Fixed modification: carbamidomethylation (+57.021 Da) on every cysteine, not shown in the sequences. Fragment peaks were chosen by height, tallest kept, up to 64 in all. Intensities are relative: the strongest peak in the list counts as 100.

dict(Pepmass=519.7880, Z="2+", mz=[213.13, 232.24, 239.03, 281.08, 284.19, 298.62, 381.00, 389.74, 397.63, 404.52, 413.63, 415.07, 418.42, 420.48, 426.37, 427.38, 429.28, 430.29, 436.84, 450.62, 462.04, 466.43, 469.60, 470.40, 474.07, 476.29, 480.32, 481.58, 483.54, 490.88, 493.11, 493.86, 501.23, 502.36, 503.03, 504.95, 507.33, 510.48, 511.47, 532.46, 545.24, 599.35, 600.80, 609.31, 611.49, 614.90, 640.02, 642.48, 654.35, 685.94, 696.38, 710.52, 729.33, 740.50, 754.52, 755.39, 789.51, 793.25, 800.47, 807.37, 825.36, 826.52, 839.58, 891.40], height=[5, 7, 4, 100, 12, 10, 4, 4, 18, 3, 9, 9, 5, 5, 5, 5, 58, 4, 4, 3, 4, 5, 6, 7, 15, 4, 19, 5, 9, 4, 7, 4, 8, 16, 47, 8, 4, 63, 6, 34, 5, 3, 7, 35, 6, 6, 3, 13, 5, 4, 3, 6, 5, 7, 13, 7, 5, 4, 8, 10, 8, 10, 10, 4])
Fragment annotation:
* 232.24 = y2
* 642.48 = y6
* 826.52 = y8
* 413.63 = y8 2+
* 213.13 = b2
* 284.19 = b3
* 807.37 = b8
* 789.51 = b8-H2O
* 510.48 = parent-H2O 2+
Hits: {"VIALHTGDGR": "very strong, 98%"}
Modified residues: none
Calculated mass: 1037.5618 Da
Precursor mass error: -0.3 ppm
Intensity explained: 18%
Backbone bonds with an ion: 4 of 9
Order not shown by the fragments: V1-I2, H5-D8, G9-R10

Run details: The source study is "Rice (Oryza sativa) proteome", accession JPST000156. Species of origin: Oryza sativa. Enzyme used for proteolysis: trypsin. Recorded on LTQ Orbitrap. MS2 resolution: low (0.5 m/z tolerance).